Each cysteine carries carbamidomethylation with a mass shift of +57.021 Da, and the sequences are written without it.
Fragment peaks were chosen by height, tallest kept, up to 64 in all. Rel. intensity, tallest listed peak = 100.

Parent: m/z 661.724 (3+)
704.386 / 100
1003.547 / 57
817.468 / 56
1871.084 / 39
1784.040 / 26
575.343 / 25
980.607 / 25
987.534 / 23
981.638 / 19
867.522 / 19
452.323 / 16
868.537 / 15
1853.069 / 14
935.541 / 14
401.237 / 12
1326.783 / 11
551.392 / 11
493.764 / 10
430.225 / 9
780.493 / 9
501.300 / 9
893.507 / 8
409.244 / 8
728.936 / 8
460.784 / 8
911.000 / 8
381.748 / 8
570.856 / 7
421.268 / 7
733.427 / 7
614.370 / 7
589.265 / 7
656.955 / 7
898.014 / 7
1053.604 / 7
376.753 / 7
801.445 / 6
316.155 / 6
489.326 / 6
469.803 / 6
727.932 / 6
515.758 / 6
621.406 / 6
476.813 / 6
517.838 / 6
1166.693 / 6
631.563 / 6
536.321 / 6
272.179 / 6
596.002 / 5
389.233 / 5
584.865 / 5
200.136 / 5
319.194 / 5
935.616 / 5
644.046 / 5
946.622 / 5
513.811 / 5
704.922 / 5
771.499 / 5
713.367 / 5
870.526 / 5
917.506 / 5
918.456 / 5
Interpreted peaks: 389.233 = y3, 409.244 = y7++, 430.225 = b4, 452.323 = KPLI internal, 493.764 = y8-NH3++, 575.343 = y5, 704.386 = y6, 704.922 = b12++, 727.932 = y12++, 817.468 = y7, 867.522 = b8, 935.541 = y16++, 980.607 = b9, 1003.547 = y8, 1166.693 = b10, 1326.783 = y11, 1853.069 = y16-NH3
Proposed sequence: LSTQVKPLIWIESVIEK
Confidence: 0.99
Other contenders: -
Mods: none; Elemental formula: C93H155N21O26; Calculated mass: 1982.1452 Da; Organism: Mus musculus; Neutral mass: 1982.150 Da

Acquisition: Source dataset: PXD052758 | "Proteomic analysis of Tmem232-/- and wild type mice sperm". The sample material stems from Mus musculus. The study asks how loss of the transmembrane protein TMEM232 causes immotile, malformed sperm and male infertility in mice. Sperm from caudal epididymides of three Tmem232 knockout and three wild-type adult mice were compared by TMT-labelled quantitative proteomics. Recorded for this sample: material: sperm from caudal epididymis; time: 8 weeks old; multiplexed genotypes: Tmem232 knockout and wild type. The digest was prepared with trypsin. MS instrument: timsTOF Pro. The peak lists were processed by MaxQuant, which moves fragments of known charge to their 1+ m/z.